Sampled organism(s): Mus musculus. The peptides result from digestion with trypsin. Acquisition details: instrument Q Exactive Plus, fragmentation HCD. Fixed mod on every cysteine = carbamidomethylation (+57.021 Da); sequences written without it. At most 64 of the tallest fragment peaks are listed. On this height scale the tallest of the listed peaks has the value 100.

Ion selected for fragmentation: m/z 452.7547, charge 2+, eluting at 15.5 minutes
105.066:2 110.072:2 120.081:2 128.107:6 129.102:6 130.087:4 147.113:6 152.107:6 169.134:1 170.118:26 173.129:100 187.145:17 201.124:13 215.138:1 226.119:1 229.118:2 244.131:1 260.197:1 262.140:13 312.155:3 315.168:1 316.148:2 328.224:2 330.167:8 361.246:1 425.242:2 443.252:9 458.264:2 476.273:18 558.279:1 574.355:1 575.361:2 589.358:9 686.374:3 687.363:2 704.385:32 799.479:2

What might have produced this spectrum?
{"SIDLK[hydroxyisobutyryl]DK": "90%"}

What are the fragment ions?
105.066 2 unknown
110.072 2 unknown
120.081 2 unknown
128.107 6 unknown
129.102 6 y1-H2O
130.087 4 y1-NH3
147.113 6 y1
152.107 6 unknown
169.134 1 unknown
170.118 26 unknown
173.129 100 a2
187.145 17 unknown
201.124 13 b2
215.138 1 unknown
226.119 1 unknown
229.118 2 internal ID
244.131 1 y2-H2O
260.197 1 unknown
262.140 13 y2
312.155 3 unknown
315.168 1 unknown
316.148 2 b3
328.224 2 internal LK[hydroxyisobutyryl]
330.167 8 internal K[hydroxyisobutyryl]D
361.246 1 unknown
425.242 2 unknown
443.252 9 internal DLK[hydroxyisobutyryl]
458.264 2 y3-H2O
476.273 18 y3
558.279 1 internal DLK[hydroxyisobutyryl]D
574.355 1 unknown
575.361 2 unknown
589.358 9 y4
686.374 3 y5-H2O
687.363 2 y5-NH3
704.385 32 y5
799.479 2 unknown

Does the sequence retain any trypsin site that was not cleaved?
There are none.

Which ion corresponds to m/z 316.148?
The annotation at m/z 316.148 is b3, which stands for the first 3 residues (SID), charge 1+.

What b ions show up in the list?
b2 and b3.